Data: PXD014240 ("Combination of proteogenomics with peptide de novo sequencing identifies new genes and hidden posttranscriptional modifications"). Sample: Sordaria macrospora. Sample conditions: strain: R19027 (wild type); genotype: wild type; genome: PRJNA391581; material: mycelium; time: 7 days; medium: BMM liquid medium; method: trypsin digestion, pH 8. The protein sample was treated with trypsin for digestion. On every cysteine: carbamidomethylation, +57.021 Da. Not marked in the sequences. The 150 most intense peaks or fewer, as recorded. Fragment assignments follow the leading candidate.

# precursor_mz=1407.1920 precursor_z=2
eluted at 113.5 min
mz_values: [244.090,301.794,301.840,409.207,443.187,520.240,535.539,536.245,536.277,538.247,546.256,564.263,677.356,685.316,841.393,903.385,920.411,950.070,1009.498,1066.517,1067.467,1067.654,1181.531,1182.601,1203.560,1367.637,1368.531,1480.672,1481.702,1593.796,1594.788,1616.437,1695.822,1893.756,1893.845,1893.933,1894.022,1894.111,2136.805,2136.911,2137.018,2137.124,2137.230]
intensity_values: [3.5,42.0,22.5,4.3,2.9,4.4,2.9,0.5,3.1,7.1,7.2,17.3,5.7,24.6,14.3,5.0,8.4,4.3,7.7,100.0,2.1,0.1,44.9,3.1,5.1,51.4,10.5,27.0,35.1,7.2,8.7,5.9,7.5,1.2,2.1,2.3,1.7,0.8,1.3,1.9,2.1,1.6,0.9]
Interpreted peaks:
y3 +FDK	409.207
y4 +E	538.247
y5 +F	685.316
y7 +GV	841.393
y9 +PA	1009.498
y10 +G	1066.517
y11 +N(deam)	1181.531
y12 +W	1367.637
y14 +IL	1593.796
y17 +AQT	1893.933
y19 +NE	2137.018
b5	564.263
b6 +I	677.356
y4-H2O	520.240
b5-H2O	546.256
b11-NH3	1203.560
NE internal	244.090
NEAQ internal	443.187
y14 iso1	1594.788
Possible identities:
1. LYTDAINEAQTILWN(deam)GPAGVFEFDK (prob. 0.99)
PTMs: deamidation on N15
Species: Sordaria macrospora
Precursor neutral mass: 2812.369 Da
Order not fixed by the main ion series: L1-A5, N7-E8, A9-T11, P17-A18, G19-V20, F23-K25